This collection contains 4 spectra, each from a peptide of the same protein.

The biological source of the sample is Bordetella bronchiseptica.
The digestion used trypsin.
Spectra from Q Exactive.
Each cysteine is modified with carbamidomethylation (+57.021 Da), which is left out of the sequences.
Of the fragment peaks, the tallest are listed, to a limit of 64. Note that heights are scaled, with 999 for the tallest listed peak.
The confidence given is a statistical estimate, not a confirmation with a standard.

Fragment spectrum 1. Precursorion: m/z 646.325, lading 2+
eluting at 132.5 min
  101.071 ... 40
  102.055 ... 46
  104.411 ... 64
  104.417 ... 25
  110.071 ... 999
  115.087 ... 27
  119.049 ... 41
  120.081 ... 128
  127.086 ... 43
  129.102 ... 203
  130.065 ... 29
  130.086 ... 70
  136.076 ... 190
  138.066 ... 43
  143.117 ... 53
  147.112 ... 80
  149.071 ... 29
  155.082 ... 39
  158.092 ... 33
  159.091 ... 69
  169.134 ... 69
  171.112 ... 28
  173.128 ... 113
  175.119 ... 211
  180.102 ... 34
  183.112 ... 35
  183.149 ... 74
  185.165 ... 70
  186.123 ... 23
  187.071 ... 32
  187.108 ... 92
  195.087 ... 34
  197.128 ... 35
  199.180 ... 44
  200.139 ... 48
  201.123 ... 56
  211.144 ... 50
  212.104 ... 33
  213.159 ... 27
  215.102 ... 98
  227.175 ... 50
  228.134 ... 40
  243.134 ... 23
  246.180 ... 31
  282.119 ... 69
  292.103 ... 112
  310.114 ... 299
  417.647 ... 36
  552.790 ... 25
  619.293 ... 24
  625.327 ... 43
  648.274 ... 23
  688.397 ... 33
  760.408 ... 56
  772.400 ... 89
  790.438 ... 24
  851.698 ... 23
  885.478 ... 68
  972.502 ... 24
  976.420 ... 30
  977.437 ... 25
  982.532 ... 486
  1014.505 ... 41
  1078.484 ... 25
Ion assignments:
110.071: imm H
982.532: y8
310.114: b3
175.119: y1
136.076: imm Y
120.081: imm F
292.103: b3-H2O
772.400: y6
183.149: internal PL-CO
282.119: a3
885.478: y7
211.144: internal PL
625.327: y5
195.087: internal GH
158.092: y1-NH3
Proposed peptide: DGHPLFSSYIR (firm)

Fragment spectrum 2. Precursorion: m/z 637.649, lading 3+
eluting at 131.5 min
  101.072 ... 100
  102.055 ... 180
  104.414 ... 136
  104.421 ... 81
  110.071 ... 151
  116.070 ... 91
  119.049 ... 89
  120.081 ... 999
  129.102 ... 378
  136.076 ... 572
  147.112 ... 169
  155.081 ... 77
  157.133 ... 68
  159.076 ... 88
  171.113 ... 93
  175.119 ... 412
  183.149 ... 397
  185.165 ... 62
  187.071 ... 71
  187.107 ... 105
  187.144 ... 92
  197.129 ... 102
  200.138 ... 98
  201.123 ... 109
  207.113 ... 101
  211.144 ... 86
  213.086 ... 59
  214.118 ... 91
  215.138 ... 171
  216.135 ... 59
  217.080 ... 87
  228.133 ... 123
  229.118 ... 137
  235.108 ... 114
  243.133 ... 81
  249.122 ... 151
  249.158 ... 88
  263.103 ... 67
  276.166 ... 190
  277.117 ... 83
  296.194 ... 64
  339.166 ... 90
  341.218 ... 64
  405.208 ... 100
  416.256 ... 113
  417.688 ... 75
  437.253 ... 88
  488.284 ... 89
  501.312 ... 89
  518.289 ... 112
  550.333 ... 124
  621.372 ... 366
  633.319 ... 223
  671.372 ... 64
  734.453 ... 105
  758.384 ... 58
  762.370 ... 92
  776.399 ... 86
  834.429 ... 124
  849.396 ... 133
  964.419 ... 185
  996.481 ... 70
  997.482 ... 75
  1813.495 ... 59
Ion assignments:
136.076: imm Y
175.119: y1
633.319: y5
276.166: y2
964.419: y8
102.055: imm E
849.396: y7
834.429: b7
518.289: y4
405.208: y3
671.372: b6
216.135: b2
Proposed peptide: SKVNIEYIDSEDIETR (firm)

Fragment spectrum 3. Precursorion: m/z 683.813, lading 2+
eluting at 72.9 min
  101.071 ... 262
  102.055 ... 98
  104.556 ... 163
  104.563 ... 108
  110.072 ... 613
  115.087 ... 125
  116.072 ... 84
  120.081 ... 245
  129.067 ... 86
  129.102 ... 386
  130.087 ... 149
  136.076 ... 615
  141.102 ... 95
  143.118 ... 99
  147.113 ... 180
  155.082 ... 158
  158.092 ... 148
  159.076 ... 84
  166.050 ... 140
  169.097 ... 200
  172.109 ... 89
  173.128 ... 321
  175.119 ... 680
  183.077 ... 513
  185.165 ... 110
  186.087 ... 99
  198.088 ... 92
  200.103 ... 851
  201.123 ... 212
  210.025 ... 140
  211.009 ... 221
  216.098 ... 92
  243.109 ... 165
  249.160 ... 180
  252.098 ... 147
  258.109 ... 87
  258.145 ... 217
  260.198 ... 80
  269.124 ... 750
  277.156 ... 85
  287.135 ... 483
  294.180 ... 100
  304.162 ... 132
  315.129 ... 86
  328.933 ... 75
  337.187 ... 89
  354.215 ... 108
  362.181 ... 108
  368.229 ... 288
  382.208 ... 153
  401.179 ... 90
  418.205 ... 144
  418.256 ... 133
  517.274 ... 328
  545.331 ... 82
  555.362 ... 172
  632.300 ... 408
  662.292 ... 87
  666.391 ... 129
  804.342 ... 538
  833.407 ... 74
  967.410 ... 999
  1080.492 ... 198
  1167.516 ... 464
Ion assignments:
967.410: y8
200.103: b2
269.124: b3-H2O
175.119: y1
136.076: imm Y
804.342: y7
183.077: b2-NH3
287.135: b3
632.300: y5
517.274: y4
173.128: internal SI-CO
101.071: imm Q
201.123: internal SI
1080.492: y9
249.160: internal IY-CO
382.208: b4-H2O
158.092: y1-NH3
418.205: y3
304.162: y2
102.055: imm E
216.098: internal QS
198.088: internal QS-H2O
401.179: y3-NH3
172.109: a2
277.156: internal IY
Proposed peptide: AQSIYGDDVNER (firm)

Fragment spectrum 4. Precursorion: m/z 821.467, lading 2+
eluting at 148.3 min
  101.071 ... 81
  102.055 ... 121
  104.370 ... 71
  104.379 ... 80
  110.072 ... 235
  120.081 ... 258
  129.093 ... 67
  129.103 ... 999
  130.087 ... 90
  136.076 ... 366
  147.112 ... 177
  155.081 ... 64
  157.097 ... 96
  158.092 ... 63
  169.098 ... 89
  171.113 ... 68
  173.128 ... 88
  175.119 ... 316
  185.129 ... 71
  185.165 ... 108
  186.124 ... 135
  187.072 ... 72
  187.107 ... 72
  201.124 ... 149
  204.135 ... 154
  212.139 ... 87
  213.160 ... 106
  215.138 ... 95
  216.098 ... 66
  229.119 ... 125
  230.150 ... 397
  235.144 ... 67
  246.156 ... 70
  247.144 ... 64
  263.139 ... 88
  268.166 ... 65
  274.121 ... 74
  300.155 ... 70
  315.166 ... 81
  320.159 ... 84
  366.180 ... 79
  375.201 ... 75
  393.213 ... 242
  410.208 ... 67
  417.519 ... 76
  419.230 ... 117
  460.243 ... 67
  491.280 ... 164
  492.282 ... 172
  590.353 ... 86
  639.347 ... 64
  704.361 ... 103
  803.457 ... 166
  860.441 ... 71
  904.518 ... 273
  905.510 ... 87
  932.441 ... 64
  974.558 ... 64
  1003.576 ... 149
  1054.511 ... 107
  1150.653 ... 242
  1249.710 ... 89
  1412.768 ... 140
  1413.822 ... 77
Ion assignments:
129.103: y1-H2O
230.150: b2
136.076: imm Y
904.518: y10
120.081: imm F
1150.653: y12
393.213: b3
147.112: y1
492.282: b4
803.457: y9
491.280: y5
204.135: y2
1003.576: y11
201.124: internal VT
1412.768: y14
186.124: y2-H2O
157.097: internal GV
130.087: y1-NH3
1249.710: y13
263.139: internal YV
173.128: internal VT-CO
212.139: b2-H2O
590.353: y6
315.166: internal VTGG
375.201: b3-H2O
187.107: y2-NH3
171.113: internal LG
235.144: internal YV-CO
410.208: internal YVF
216.098: internal TGG
639.347: b5
247.144: internal VF
Proposed peptide: TKYVFVTGGVVSSLGK (firm)

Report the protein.
CTP synthase (pyrG, Q7WD72).

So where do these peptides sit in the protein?
TKYVFVTGGVVSSLGK (2-17), SKVNIEYIDSEDIETR (325-340), AQSIYGDDVNER (458-469), DGHPLFSSYIR (527-537).

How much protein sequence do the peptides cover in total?
A total of 55 of 550 residues (10%).